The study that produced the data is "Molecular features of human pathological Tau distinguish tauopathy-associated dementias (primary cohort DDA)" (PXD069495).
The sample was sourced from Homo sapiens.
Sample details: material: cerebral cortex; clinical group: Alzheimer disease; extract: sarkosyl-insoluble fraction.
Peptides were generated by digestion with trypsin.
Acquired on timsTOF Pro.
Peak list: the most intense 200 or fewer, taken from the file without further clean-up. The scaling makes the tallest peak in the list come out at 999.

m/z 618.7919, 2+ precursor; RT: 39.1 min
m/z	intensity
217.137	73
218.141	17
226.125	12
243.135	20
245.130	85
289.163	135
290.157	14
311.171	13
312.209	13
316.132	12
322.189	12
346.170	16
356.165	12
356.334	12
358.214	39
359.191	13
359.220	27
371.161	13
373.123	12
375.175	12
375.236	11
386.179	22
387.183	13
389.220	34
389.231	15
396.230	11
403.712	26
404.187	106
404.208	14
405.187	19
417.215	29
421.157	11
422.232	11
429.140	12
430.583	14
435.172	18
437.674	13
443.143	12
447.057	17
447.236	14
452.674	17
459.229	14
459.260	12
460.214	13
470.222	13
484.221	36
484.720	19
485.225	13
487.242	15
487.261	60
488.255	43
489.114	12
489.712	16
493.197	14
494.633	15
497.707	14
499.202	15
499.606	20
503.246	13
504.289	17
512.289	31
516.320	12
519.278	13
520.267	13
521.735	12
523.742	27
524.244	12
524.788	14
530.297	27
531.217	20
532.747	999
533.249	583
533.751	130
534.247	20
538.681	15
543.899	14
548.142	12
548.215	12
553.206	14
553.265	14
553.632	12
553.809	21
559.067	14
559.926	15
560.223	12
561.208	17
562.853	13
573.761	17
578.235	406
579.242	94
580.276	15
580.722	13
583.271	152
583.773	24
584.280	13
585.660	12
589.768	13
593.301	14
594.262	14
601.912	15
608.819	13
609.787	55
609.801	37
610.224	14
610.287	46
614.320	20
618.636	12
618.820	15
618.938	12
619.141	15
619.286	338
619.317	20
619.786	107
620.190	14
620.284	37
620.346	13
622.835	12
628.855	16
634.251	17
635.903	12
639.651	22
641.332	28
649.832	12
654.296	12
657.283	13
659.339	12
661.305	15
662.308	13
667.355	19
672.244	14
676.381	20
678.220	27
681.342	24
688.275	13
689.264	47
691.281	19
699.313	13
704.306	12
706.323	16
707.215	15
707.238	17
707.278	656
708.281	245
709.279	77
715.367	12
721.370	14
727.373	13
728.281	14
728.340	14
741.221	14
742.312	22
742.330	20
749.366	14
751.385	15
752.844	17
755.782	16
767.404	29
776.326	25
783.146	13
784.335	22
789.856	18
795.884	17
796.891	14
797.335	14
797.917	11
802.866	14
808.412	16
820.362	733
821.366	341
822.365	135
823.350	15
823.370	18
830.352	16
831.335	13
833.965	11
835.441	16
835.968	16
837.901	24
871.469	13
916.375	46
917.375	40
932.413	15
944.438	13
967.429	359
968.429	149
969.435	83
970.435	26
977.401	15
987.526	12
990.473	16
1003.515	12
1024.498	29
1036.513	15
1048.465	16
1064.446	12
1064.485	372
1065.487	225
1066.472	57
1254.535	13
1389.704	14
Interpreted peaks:
| m/z | ion |
|---|---|
| 289.163 | y3+ +GGR |
| 404.187 | y4+ +N(deam) |
| 578.235 | y5+ +C(pam) |
| 707.278 | y6+ +E |
| 820.362 | y7+ +I |
| 967.429 | y8+ +F |
| 484.221 | y8++ |
| 1064.485 | y9+ +P |
| 532.747 | y9++ |
| 583.271 | y10++ +T |
| 417.215 | b4+ |
| 530.297 | b5+ +I |
| 659.339 | b6+ +E |
| 386.179 | y4-H2O+ |
| 561.208 | y5-NH3+ |
| 689.264 | y6-H2O+ |
| 523.742 | y9-H2O++ |
| 512.289 | b5-H2O+ |
| 641.332 | b6-H2O+ |
| 389.220 | a4+ |
| 609.787 | precursor-H2O++ |
| 243.135 | int IE |
| 245.130 | int PF |
| 358.214 | int PFI |
| 459.260 | int TPFI |
| 661.305 | int PFIEC(pam) |
| 776.326 | int PFIEC(pam)N(deam) |
| 405.187 | y4+ isotope |
| 484.720 | y8++ isotope |
| 485.225 | y8++ 2nd isotope |
| 524.244 | y9-H2O++ isotope |
| 533.249 | y9++ isotope |
| 533.751 | y9++ 2nd isotope |
| 579.242 | y5+ isotope |
| 583.773 | y10++ isotope |
| 584.280 | y10++ 2nd isotope |
| 610.287 | precursor-H2O++ isotope |
| 662.308 | int PFIEC(pam) isotope |
| 708.281 | y6+ isotope |
| 709.279 | y6+ 2nd isotope |
| 821.366 | y7+ isotope |
| 822.365 | y7+ 2nd isotope |
| 823.370 | y7+ 3rd isotope |
| 968.429 | y8+ isotope |
| 969.435 | y8+ 2nd isotope |
| 970.435 | y8+ 3rd isotope |
| 1065.487 | y9+ isotope |
Leading candidate: ATPFIEC(pam)N(deam)GGR (confident)
Modified residues: propionamide on C7 and deamidation on N8; Theoretical neutral mass: 1235.5605 Da; Precursor error: +7.1 ppm; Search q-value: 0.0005; Protein match: Collagen alpha-2(IV) chain (COL4A2, P08572); Taxon: Homo sapiens; Precursor neutral mass: 1235.569 Da